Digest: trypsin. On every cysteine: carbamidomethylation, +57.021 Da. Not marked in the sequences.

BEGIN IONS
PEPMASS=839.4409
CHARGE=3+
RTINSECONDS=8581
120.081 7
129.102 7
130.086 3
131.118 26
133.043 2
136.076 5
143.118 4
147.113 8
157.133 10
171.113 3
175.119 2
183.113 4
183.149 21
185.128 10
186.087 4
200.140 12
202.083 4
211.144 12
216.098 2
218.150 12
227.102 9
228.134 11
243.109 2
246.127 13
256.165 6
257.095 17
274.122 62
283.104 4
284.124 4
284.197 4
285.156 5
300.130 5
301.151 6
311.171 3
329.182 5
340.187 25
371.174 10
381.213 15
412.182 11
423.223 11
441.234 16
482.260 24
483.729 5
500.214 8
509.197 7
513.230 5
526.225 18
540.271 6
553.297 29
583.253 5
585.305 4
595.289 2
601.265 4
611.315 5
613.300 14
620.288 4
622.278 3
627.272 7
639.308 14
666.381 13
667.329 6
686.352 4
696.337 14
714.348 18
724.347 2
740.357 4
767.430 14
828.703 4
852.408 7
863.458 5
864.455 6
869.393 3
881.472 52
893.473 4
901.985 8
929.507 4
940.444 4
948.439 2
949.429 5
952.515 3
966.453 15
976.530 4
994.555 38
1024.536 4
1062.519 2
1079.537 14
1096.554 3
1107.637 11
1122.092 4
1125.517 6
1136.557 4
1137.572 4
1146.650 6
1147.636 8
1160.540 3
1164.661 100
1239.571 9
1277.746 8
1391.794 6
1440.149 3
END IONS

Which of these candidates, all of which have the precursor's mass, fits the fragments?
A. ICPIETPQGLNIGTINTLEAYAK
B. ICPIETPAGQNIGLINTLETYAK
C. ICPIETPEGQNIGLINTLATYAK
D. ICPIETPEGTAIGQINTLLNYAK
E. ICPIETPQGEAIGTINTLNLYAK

Final answer: C, ICPIETPEGQNIGLINTLATYAK. How many b and y ions match? 10 for A, 12 for B, 23 for C, 11 for D and 12 for E.

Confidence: 0.99
Identified fragments: 129.102 = y1-H2O | 130.086 = y1-NH3 | 133.043 = imm. C(cam) | 136.076 = imm. Y | 143.118 = int(IG-CO) | 147.113 = y1 | 157.133 = int(LA-CO) | 171.113 = int(IG) | 183.149 = int(PI-CO) | 185.128 = int(LA) | 186.087 = int(GQ) | 200.140 = y2-H2O | 211.144 = int(PI) | 216.098 = int(NT) | 218.150 = y2 | 227.102 = int(PE) | 228.134 = int(NI) | 243.109 = int(QN) | 246.127 = a2 | 274.122 = b2 | 284.124 = int(PEG) | 284.197 = int(IGL) | 285.156 = int(NIG) | 300.130 = int(GQN) | 311.171 = int(INT-H2O) | 329.182 = int(INT) | 340.187 = int(PIE) | 371.174 = b3 | 381.213 = y3 | 412.182 = int(PEGQ) | 441.234 = int(PIET) | 482.260 = y4 | 500.214 = int(CPIE) | 526.225 = int(PEGQN) | 553.297 = y5 | 585.305 = a5 | 595.289 = b5-H2O | 613.300 = b5 | 639.308 = int(PEGQNI) | 666.381 = y6 | 667.329 = int(PIETPE) | 686.352 = a6 | 696.337 = b6-H2O | 714.348 = b6 | 767.430 = y7 | 863.458 = y8-H2O | 881.472 = y8 | 893.473 = y17-NH3(2+) | 901.985 = y17(2+) | 940.444 = b8 | 952.515 = y18(2+) | 994.555 = y9 | 1107.637 = y10 | 1122.092 = y21(2+) | 1125.517 = b10 | 1146.650 = y11-H2O | 1147.636 = y11-NH3 | 1164.661 = y11 | 1239.571 = b11 | 1277.746 = y12 | 1391.794 = y13